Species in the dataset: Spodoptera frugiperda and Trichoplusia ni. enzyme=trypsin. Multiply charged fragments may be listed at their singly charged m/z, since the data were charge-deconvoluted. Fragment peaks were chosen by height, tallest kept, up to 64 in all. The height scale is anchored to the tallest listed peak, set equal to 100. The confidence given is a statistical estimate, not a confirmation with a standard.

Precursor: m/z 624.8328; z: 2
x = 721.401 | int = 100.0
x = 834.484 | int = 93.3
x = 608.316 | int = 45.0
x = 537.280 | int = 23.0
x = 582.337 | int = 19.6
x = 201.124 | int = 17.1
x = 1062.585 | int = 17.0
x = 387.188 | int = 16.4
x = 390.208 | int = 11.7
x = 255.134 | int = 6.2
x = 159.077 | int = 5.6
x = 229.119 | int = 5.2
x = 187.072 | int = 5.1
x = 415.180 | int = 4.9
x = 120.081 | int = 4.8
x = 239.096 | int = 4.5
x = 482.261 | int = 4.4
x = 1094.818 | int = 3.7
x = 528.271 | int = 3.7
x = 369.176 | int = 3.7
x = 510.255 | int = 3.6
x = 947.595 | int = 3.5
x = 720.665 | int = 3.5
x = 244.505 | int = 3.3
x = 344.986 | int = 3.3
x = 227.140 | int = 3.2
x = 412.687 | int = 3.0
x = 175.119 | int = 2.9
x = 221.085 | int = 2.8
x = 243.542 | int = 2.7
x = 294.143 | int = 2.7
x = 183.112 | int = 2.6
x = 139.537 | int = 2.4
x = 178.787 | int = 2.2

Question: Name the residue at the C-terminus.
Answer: R, that is, arginine.

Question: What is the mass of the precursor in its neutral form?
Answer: 1247.651 Da = 2 × (m/z − 1.00728).

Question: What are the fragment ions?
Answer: 120.081 -> immonium F, 159.077 -> a2, 175.119 -> y1, 187.072 -> b2, 201.124 -> internal N[+0.9840]L-CO, 229.119 -> internal N[+0.9840]L, 387.188 -> a4, 390.208 -> y3, 415.180 -> b4, 510.255 -> b5-H2O, 528.271 -> b5, 537.280 -> y4, 608.316 -> y5, 721.401 -> y6, 834.484 -> y7, 1062.585 -> y9

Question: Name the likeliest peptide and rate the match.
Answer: GEN[+0.9840]LILAFSQR [firm]

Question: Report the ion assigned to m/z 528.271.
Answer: m/z 528.271: b5, the first 5 residues (GENLI), charge 1+.